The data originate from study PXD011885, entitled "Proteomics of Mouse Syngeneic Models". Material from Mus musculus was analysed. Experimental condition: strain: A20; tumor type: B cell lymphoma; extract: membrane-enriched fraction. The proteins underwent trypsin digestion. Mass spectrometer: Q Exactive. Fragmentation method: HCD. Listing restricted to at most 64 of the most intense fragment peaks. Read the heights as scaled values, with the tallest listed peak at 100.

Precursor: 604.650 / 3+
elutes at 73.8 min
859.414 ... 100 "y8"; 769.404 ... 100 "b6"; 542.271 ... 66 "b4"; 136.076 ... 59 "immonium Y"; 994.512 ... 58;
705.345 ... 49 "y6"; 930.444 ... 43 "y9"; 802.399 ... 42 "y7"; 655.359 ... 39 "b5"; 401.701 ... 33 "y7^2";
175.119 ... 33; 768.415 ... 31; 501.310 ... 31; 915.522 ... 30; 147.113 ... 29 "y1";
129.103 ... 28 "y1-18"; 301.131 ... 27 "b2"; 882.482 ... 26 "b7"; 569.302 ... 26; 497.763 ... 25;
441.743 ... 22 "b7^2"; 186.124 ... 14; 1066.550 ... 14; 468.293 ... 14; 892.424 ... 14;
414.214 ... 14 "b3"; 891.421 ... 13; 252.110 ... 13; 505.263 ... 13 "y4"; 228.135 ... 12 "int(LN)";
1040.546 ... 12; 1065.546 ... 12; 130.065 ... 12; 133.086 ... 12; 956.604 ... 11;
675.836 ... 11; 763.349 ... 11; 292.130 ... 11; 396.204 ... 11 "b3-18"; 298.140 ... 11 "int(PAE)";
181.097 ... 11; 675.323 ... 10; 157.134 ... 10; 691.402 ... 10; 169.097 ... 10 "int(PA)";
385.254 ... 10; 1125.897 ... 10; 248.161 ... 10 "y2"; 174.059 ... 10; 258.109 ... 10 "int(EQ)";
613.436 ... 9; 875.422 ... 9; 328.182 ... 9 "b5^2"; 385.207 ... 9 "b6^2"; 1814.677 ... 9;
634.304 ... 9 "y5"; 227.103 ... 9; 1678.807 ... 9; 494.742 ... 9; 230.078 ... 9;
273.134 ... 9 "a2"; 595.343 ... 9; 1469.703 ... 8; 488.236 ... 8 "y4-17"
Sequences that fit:
* HYLQLNLAGPAEQETK - 99%
Calculated mass: 1810.9214 Da
Protein: Equilibrative nucleoside transporter 1 (Slc29a1, Q9JIM1)